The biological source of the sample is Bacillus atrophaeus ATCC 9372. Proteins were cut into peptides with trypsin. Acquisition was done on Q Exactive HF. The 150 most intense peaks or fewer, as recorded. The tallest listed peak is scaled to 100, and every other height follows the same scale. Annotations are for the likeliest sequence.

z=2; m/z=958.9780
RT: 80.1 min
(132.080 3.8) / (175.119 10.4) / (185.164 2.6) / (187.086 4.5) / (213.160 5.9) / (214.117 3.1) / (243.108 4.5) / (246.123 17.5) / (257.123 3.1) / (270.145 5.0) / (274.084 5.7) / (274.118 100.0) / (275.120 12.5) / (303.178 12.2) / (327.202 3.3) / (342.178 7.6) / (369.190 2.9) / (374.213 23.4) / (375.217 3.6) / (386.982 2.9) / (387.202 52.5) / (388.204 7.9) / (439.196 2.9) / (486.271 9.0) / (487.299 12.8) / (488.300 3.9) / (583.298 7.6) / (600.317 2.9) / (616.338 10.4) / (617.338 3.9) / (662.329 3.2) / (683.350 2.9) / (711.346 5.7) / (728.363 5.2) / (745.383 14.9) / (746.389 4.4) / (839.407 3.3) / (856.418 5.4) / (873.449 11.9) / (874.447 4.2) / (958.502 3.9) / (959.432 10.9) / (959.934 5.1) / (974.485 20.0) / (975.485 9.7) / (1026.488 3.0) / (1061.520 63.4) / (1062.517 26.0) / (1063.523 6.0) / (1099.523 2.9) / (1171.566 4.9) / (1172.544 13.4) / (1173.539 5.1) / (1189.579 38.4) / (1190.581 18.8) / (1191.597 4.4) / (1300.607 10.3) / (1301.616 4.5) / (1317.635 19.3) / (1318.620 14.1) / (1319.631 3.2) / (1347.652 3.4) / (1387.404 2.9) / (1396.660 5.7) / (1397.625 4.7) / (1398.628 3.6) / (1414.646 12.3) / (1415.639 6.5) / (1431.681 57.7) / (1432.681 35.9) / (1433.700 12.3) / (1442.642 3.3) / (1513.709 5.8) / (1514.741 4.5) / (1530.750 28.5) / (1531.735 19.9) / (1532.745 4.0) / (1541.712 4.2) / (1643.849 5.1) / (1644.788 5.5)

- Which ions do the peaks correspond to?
  175.119,y1
185.164,internal-IV-28
213.160,internal-IV
214.117,internal-VN
243.108,internal-NQ
246.123,a2
257.123,internal-QQ
274.118,b2
275.120,b2 13C
303.178,y2
327.202,internal-IVN
342.178,internal-VNQ
369.190,b3-18
374.213,y3
375.217,y3 13C
387.202,b3
388.204,b3 13C
486.271,b4
487.299,y4
488.300,y4 13C
600.317,b5
616.338,y5
617.338,y5 13C
711.346,b6-17
728.363,b6
745.383,y6
746.389,y6 13C
839.407,b7-17
856.418,b7
873.449,y7
874.447,y7 13C
974.485,y8
975.485,y8 13C
1026.488,b9-18
1061.520,y9
1062.517,y9 13C
1063.523,y9 13C2
1171.566,y10-18
1172.544,y10-17
1173.539,y10-17 13C
1189.579,y10
1190.581,y10 13C
1300.607,y11-17
1301.616,y11-17 13C
1317.635,y11
1414.646,y12-17
1415.639,y12-17 13C
1431.681,y12
1432.681,y12 13C
1513.709,y13-17
1530.750,y13
1643.849,y14

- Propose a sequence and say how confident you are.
  SWIVNQQSTQEELAQR
Confidence: very strong

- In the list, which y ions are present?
  y1, y2, y3, y4, y5, y6, y7, y8, y9, y10, y11, y12, y13 and y14.